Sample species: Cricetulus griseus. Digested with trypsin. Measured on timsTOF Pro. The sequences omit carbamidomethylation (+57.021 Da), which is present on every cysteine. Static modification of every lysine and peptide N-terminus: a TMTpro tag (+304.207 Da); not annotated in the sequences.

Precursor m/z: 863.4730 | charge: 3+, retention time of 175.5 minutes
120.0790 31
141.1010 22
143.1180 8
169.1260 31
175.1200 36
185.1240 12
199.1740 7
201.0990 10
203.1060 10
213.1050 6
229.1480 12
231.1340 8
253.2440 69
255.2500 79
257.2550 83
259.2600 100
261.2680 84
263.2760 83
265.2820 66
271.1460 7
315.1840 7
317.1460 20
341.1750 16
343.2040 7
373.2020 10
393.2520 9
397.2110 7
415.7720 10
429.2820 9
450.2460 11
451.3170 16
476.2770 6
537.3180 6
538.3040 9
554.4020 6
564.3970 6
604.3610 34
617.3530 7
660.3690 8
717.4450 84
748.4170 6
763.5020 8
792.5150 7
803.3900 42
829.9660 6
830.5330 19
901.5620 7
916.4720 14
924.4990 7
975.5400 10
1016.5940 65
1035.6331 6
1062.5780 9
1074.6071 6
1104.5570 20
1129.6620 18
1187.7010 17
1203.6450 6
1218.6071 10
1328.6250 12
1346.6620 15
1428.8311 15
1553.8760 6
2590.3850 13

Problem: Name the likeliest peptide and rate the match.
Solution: AVEILADIIQNSTLGEAEIER
Match confidence: very strong, 99%

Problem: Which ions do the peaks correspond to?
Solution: 175.1200 is y1 | 803.3900 is y7 | 916.4720 is y8 | 1104.5570 is y10 | 1218.6071 is y11 | 1346.6620 is y12 | 604.3610 is b3 | 717.4450 is b4 | 830.5330 is b5 | 901.5620 is b6 | 1016.5940 is b7 | 1129.6620 is b8 | 1328.6250 is y12-H2O | 1553.8760 is b12-H2O